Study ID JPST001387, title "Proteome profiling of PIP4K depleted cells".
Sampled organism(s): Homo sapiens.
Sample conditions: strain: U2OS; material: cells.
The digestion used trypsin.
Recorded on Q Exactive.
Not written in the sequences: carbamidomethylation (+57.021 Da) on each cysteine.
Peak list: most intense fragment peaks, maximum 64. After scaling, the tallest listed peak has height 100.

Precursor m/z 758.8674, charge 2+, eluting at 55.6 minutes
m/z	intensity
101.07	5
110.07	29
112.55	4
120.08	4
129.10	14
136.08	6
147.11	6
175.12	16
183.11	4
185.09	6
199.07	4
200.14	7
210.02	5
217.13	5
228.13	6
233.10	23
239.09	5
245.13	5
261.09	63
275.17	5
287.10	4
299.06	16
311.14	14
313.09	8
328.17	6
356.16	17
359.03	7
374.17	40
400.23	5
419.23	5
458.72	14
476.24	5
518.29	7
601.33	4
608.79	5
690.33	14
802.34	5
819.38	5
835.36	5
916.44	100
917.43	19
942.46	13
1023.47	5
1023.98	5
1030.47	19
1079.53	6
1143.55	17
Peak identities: y1 = 147.11 | y4 = 419.23 | y5 = 518.29 | y7 = 690.33 | y8 = 819.38 | y9 = 916.44 | y9(2+) = 458.72 | y10 = 1030.47 | y11 = 1143.55 | b2 = 261.09 | b3 = 374.17 | y1-18 = 129.10 | y2-18 = 200.14 | y8-17 = 802.34 | b3-18 = 356.16 | a2 = 233.10 | int. MI-28 = 217.13 | int. LN = 228.13 | int. MI = 245.13
Interpretation: EMILNPEGDVNSAK
Match probability: 99%
Could also be: n/a
PTMs: none
Molecular formula: C63H105N17O24S
Explained intensity: 63%
Bond coverage: 9 of 13
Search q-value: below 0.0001
Source protein: RNA-binding protein 12 (RBM12, Q9NTZ6)
Protein positions: 530-543
Taxon: Homo sapiens
Observed mass: 1515.720 Da